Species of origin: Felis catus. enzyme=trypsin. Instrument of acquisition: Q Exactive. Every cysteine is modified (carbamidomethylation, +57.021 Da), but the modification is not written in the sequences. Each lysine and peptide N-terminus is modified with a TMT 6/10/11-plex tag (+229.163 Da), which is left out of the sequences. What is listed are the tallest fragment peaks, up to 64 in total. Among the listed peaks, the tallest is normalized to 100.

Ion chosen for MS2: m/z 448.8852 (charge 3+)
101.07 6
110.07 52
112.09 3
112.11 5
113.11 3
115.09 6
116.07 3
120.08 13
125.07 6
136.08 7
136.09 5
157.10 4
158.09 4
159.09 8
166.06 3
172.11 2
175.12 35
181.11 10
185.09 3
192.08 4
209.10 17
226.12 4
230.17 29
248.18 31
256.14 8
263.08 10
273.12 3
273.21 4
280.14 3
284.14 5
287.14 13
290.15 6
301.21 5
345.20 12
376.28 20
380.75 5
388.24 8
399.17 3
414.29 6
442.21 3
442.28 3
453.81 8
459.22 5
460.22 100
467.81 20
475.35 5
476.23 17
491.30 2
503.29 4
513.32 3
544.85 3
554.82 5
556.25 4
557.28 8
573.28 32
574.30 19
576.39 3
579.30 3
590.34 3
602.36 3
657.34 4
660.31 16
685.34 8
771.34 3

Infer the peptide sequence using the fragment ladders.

The precursor m/z of 448.8852 at charge 3+ translates to a neutral mass of 1343.634 Da.

With water plus a proton (19.018) as the starting point, the y ladder from the C-terminus reads:
y1 175.12: +156.10 = R
y2 290.15: +115.03 = D
y3 476.23: +186.08 = W
y4 573.28: +97.05 = P
y5 660.31: +87.03 = S
From the last y ion to the intact peptide (MH+): 684.33 = unidentified residues

From the N-terminus, the b series, with one proton (1.007) as its origin:
b1 345.20: +344.19 = D with the terminal +229.16
b2 460.22: +115.02 = D
b3 557.28: +97.06 = P
b4 685.34: +128.06 = Q

The match is the peptide DDPQSPWDR. Its calculated mass is 1343.631 Da.

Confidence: 99%
Peaks accounted for:
ion	m/z
y1	175.12
y2	290.15
y3	476.23
y4	573.28
y4++	287.14
y5	660.31
b1	345.20
b2	460.22
b3	557.28
b4	685.34
y1-NH3	158.09
y2-NH3	273.12
y4-NH3	556.25
y6-NH3	771.34
b2-H2O	442.21
a4	657.34
internal SP-CO	157.10
internal SP	185.09
internal PQ	226.12
internal PW-CO	256.14
internal PW	284.14
internal PWD	399.17
immonium Q	101.07
immonium R-NH3	112.09
immonium W	159.09
intact tag	230.17